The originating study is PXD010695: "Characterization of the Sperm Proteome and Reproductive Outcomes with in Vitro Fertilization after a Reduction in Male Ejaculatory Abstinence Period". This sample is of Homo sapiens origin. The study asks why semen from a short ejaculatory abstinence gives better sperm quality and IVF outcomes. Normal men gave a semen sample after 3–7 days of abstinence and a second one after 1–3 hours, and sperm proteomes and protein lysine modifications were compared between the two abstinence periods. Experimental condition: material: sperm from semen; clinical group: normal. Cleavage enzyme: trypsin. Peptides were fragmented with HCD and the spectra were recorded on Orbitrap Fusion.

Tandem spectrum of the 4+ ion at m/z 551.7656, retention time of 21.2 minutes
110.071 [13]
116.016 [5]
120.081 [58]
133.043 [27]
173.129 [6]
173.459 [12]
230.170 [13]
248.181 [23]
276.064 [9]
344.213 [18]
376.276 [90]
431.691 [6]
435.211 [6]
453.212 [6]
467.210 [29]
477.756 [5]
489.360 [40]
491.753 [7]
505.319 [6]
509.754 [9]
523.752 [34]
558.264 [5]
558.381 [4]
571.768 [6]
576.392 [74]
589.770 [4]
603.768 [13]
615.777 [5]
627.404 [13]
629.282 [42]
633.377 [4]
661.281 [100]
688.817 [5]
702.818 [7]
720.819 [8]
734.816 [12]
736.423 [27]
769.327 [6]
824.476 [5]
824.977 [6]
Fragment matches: 110.071 (Imm-H) | 120.081 (Imm-F) | 133.043 (Imm-C(cam)) | 230.170 (intact tag) | 276.064 (internal C[Carbamidomethyl]D) | 376.276 (y1) | 431.691 (b5^2+) | 467.210 (b6^2+) | 489.360 (y2) | 523.752 (b7^2+) | 558.381 (y3-H2O) | 576.392 (y3) | 603.768 (b8^2+) | 661.281 (b9^2+) | 734.816 (b10^2+) | 736.423 (y4)
Peptide call: [TMT6plex]-HM[Oxidation]STC[Carbamidomethyl]ALC[Carbamidomethyl]DFC[Carbamidomethyl]SLK[TMT6plex], 0.99
Formula: C86[13C]8H152N22[15N]2O28S4
Monoisotopic mass: 2203.0300 Da
Error: +1.5 ppm
Matched intensity: 72%
Bonds covered: 9 of 13
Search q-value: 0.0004
Species: Homo sapiens
Measured neutral mass: 2203.033 Da